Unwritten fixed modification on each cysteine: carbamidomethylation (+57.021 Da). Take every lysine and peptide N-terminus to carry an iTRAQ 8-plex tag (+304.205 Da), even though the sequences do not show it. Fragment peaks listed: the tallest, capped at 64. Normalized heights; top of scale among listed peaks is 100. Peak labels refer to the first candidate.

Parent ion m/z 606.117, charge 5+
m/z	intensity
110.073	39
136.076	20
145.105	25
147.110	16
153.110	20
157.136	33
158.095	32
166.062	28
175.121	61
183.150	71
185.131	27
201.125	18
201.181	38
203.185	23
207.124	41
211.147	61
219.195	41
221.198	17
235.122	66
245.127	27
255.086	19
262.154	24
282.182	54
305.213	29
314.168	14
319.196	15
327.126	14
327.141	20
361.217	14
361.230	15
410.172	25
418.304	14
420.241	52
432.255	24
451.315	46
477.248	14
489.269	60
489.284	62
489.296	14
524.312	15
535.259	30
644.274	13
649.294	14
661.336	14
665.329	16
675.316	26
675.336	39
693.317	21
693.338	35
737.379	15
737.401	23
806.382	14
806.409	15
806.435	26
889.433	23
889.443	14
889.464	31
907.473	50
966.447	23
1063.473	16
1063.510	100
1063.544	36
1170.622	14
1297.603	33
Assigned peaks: 110.07: immonium H, 158.10: y1-NH3, 175.12: y1, 245.13: y2-NH3, 262.15: y2, 282.18: PLA internal, 305.21: tag ion, 314.17: AIE internal, 361.22: y3, 420.24: b1, 432.26: y4, 489.28: y5, 524.31: PLAIE internal, 535.26: b2, 675.32: b4-H2O, 693.34: b4, 737.40: y7, 806.41: b5, 889.46: b6-H2O, 907.47: b6, 966.45: y10, 1063.51: y11, 1170.62: b9-H2O, 1297.60: y13
Sequence: N(+0.98)DGTLTPLAIELSVPHPGGDTFGAVSR [very strong, 99%]
Modifications: deamidation on N1
Monoisotopic mass: 3025.5663 Da
Bond coverage: 14 of 26
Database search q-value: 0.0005
Residues the ladder does not order: G3-T4, P7-V14, P15-H16, G18-D20, T21-F22

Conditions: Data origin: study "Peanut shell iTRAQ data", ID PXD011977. Origin (species): Arachis hypogaea. Sample conditions: run type: fraction series; material: shell; extract: high-pH reversed-phase peptide fraction; itraq channels: mixed treatment conditions. Protein cleavage by trypsin. The instrument was TripleTOF 5600.